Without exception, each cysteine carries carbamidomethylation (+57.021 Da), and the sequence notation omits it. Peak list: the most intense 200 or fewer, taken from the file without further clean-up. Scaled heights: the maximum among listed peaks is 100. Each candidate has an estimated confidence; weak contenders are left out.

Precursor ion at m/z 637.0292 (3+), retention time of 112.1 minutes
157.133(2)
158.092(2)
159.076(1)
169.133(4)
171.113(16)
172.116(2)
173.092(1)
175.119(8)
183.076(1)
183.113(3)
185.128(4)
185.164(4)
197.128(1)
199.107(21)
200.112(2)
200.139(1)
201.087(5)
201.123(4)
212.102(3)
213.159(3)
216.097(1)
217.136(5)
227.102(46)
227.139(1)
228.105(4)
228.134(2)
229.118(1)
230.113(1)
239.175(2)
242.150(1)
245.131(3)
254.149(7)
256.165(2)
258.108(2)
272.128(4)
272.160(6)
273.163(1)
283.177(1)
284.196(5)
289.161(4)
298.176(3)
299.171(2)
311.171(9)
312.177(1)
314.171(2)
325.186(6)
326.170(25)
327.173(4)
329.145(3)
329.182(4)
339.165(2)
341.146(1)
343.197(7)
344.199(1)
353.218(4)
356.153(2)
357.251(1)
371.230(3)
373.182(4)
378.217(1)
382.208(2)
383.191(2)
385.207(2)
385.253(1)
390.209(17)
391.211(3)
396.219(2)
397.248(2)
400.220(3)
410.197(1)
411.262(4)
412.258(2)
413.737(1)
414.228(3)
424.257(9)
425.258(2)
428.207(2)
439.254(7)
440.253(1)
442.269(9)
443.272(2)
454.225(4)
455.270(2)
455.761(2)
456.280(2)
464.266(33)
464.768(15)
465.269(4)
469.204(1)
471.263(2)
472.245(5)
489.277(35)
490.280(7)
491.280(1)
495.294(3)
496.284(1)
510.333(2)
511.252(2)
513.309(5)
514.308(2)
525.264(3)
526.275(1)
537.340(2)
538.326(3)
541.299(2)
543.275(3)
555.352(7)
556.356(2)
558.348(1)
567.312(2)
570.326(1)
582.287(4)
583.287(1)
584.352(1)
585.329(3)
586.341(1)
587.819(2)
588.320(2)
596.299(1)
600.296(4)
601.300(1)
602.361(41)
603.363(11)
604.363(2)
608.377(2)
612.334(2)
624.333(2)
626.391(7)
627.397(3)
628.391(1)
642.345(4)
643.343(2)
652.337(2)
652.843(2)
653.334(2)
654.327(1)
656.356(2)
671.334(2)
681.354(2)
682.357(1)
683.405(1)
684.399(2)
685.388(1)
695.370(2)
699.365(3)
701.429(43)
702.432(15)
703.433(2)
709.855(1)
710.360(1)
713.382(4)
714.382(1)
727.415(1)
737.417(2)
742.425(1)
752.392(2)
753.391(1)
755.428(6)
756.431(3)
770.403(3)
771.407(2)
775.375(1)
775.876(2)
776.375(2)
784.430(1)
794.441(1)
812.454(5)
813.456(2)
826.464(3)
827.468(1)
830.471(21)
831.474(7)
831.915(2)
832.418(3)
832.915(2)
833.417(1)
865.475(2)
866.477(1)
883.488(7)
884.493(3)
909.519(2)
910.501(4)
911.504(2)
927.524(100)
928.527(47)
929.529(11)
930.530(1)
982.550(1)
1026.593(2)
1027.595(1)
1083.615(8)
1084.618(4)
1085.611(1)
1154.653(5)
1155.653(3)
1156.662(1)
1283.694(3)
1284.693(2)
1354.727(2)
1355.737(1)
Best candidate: AVISALAEAGVPEVIVTNR (99%)
Molecular formula: C84H145N23O27
Share of listed intensity explained: 80%
Bonds covered: 17 of 18
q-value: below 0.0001
Order not shown by the fragments: A1-V2
What each peak is: 175.119 y1; 289.161 y2; 390.209 y3; 489.277 y4; 602.361 y5; 701.429 y6; 830.471 y7; 927.524 y8; 464.266 y8++; 1026.593 y9; 1083.615 y10; 1154.653 y11; 1283.694 y12; 642.345 y12++; 1354.727 y13; 171.113 b2; 284.196 b3; 371.230 b4; 442.269 b5; 555.352 b6; 626.391 b7; 755.428 b8; 826.464 b9; 883.488 b10; 982.550 b11; 158.092 y1-NH3; 373.182 y3-NH3; 471.263 y4-H2O; 584.352 y5-H2O; 585.329 y5-NH3; 684.399 y6-NH3; 812.454 y7-H2O; 909.519 y8-H2O; 910.501 y8-NH3; 353.218 b4-H2O; 424.257 b5-H2O; 537.340 b6-H2O; 608.377 b7-H2O; 737.417 b8-H2O; 865.475 b10-H2O; 157.133 internal AL-CO; 159.076 internal SA; 169.133 internal VP-CO; 173.092 internal AE-CO; 183.076 internal AE-H2O; 183.113 internal IS-H2O; 185.128 internal AL; 185.164 internal VI-CO; 197.128 internal VP; 199.107 internal PE-CO; 201.087 internal AE; 201.123 internal IS; 213.159 internal VI; 216.097 internal TN; 227.102 internal PE; 228.134 internal AGV; 229.118 internal EV; 254.149 internal GVP; 256.165 internal ALA; 258.108 internal EAG; 272.160 internal ISA; 314.171 internal LAE; 325.186 internal AGVP; 326.170 internal VPE; 329.145 internal AEAG; 343.197 internal SALA; 383.191 internal GVPE; 385.207 internal ALAE; 439.254 internal PEVI; 538.326 internal PEVIV; 172.116 b2 isotope; 200.112 internal PE-CO isotope; 228.105 internal PE isotope; 273.163 internal ISA isotope; 327.173 internal VPE isotope; 344.199 internal SALA isotope; 391.211 y3 isotope; 425.258 b5-H2O isotope; 440.253 internal PEVI isotope; 443.272 b5 isotope; 464.768 y8++ isotope; 465.269 y8++ 2nd isotope; 490.280 y4 isotope; 491.280 y4 2nd isotope; 556.356 b6 isotope; 603.363 y5 isotope; 604.363 y5 2nd isotope; 627.397 b7 isotope; 702.432 y6 isotope; 703.433 y6 2nd isotope; 756.431 b8 isotope; 813.456 y7-H2O isotope; 827.468 b9 isotope; 831.474 y7 isotope; 866.477 b10-H2O isotope; 884.493 b10 isotope; 911.504 y8-NH3 isotope; 928.527 y8 isotope; 929.529 y8 2nd isotope; 930.530 y8 3rd isotope; 1027.595 y9 isotope; 1084.618 y10 isotope; 1155.653 y11 isotope; 1156.662 y11 2nd isotope; 1284.693 y12 isotope; 1355.737 y13 isotope

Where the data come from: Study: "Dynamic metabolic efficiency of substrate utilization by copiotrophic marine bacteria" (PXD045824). Organisms in this study: Alteromonas macleodii and Ruegeria pomeroyi DSS-3. Experimental condition: strain: DSS-3; material: cells; medium: acetate. Digest: trypsin. Data were collected on Orbitrap Fusion.